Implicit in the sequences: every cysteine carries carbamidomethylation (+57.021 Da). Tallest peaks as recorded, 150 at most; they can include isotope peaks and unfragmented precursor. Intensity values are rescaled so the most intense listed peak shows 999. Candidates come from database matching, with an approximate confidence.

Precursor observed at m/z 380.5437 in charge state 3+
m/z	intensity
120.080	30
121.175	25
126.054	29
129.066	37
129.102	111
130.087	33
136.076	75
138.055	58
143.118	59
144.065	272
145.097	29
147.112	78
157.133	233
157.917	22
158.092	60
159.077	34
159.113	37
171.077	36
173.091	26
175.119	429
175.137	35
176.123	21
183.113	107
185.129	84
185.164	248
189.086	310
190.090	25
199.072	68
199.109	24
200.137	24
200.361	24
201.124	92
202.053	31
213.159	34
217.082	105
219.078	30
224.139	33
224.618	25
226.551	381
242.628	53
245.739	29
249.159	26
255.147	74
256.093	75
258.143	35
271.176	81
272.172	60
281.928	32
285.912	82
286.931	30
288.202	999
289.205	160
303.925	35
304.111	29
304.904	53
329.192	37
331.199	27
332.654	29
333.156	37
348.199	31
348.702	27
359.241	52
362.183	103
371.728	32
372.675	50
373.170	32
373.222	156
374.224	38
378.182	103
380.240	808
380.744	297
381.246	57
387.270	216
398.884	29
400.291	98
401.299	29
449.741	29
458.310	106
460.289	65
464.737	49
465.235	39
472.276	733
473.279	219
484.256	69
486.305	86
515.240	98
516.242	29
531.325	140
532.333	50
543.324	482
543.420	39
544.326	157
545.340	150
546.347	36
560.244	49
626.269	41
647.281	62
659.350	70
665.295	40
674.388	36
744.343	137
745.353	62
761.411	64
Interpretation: QLHSESAVLR
Match confidence: 99%
Next best: none
PTMs: none; Molecular formula: C48H82N16O16; Theoretical neutral mass: 1138.6095 Da; Share of listed intensity explained: 25%; Bonds covered: 8 of 9; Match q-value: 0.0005; From protein: XPG-I domain-containing protein (FOMPIDRAFT_1059005, S8FXY2); Residues: 740-749; Residues the ladder does not order: Q1-L2
Fragment matches: 288.202 = y2, 175.119 = y1, 387.270 = y3, 289.205 = y2 M+1, 545.340 = y5, 458.310 = y4, 362.183 = b3-NH3, 271.176 = y2-NH3, 761.411 = y7, 158.092 = y1-NH3, 665.295 = b6-NH3, 674.388 = y6, 546.347 = y5 M+1, 258.143 = int SAV, 224.139 = b2-H2O, 332.654 = b6-H2O++, 449.741 = y8++, 224.618 = b4-H2O++, 176.123 = y1 M+1

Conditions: Material from Fomitopsis pinicola was analysed. The peptides result from digestion with trypsin. Acquisition was done on Orbitrap Exploris 480.